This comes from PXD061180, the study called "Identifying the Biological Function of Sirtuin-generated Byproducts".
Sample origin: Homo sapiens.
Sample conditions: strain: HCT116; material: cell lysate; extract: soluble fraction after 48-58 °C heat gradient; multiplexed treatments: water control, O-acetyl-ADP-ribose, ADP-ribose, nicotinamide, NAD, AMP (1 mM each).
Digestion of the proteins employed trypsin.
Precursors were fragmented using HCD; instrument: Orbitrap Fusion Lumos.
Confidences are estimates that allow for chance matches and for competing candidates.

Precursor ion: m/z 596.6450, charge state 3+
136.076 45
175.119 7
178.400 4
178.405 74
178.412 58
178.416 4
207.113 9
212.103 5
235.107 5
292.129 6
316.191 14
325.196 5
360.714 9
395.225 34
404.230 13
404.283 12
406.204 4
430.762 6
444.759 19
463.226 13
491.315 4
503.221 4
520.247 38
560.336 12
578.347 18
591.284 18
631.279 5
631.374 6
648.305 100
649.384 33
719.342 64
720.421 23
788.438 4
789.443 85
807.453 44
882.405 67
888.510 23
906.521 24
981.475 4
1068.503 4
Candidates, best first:
- (tmtpro)-VSSAASVYAGAGGSGSR - 99%
Modifications: a TMTpro tag on the N-terminus
Elemental formula: C68[13C]7H123N21[15N]2O27
Calculated mass: 1786.9134 Da
Backbone bonds with an ion: 14 of 16
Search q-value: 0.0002
Protein: Keratin, type I cytoskeletal 18 (KRT18, P05783)
Position in protein: 29-45
Organism: Homo sapiens
Peptide ends: one end was not made by the enzyme
Interpreted peaks: 175.12 y(1); 406.20 y(4); 463.23 y(5); 520.25 y(6); 591.28 y(7); 648.31 y(8); 719.34 y(9); 882.41 y(10); 981.48 y(11); 1068.50 y(12); 404.28 b(1); 491.32 b(2); 578.35 b(3); 649.38 b(4); 720.42 b(5); 807.45 b(6); 906.52 b(7); 503.22 y(6)-NH3; 631.28 y(8)-NH3; 560.34 b(3)-H2O; 631.37 b(4)-H2O; 789.44 b(6)-H2O; 888.51 b(7)-H2O; 207.11 internal YA-CO; 235.11 internal YA; 292.13 internal YAG; 136.08 imm. Y